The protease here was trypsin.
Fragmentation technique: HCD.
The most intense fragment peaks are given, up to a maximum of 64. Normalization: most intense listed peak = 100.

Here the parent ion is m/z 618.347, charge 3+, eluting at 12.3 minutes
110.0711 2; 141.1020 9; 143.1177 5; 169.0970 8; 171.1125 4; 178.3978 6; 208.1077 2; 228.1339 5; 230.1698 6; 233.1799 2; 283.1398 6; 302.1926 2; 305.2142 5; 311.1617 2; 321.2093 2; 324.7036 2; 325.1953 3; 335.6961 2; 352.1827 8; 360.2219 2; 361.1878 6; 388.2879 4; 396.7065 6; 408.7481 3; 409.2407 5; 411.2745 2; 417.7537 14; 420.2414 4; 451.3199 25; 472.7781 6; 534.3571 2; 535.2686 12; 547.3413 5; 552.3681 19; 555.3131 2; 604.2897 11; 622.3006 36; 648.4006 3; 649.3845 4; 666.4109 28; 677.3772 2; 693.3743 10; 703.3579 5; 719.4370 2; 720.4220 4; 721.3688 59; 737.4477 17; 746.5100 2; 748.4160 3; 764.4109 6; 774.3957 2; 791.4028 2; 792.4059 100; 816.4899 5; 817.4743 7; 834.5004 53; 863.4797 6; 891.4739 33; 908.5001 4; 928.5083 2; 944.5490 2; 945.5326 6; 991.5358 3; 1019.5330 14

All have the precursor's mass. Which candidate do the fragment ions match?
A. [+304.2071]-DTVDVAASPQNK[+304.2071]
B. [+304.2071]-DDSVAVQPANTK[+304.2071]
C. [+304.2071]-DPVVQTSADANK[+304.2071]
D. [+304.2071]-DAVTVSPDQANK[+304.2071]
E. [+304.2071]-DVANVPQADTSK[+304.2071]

Option: B; peptide: [+304.2071]-DDSVAVQPANTK[+304.2071]. A count of matched b and y ions gives 2 for A, 13 for B, 3 for C, 2 for D and 2 for E.

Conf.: 99%
Assigned peaks:
451.3199  y1
552.3681  y2
666.4109  y3
737.4477  y4
834.5004  y5
417.7537  y5^2+
420.2414  b1
535.2686  b2
622.3006  b3
721.3688  b4
792.4059  b5
891.4739  b6
1019.5330  b7
534.3571  y2-H2O
648.4006  y3-H2O
649.3845  y3-NH3
324.7036  y3-H2O^2+
325.1953  y3-NH3^2+
719.4370  y4-H2O
720.4220  y4-NH3
360.2219  y4-H2O^2+
816.4899  y5-H2O
817.4743  y5-NH3
408.7481  y5-H2O^2+
409.2407  y5-NH3^2+
944.5490  y6-H2O
945.5326  y6-NH3
472.7781  y6-H2O^2+
604.2897  b3-H2O
703.3579  b4-H2O
774.3957  b5-H2O
693.3743  a4
764.4109  a5
863.4797  a6
991.5358  a7
141.1020  internal PA-CO
143.1177  internal VA-CO
169.0970  internal PA
171.1125  internal VA
228.1339  internal VQ
283.1398  internal PAN
305.2142  intact tag